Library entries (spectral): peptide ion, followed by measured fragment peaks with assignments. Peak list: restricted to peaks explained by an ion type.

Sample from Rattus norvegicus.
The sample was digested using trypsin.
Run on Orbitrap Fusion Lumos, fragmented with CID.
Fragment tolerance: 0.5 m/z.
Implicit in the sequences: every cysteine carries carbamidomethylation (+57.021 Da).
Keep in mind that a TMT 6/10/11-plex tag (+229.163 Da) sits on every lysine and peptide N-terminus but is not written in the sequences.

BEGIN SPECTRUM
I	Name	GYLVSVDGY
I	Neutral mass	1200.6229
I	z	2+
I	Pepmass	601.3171
#mz, intensity, assignment
1020.54, 41, b8
963.52, 35, b7
848.52, 62, b6
752.37, 7, y7
749.45, 32, b5
731.38, 4, b5-H2O
663.33, 4, b4 M+1
662.35, 100, b4
639.26, 8, y6
592.25, 95, precursor-H2O(2+)
563.22, 12, b3
541.32, 6, y5 M+1
540.21, 58, y5
522.20, 19, y5-H2O
453.19, 6, y4
435.19, 13, y4-H2O
354.11, 24, y3
336.05, 5, y3-H2O
239.14, 11, y2
182.08, 6, y1
END SPECTRUM
Conf.: secure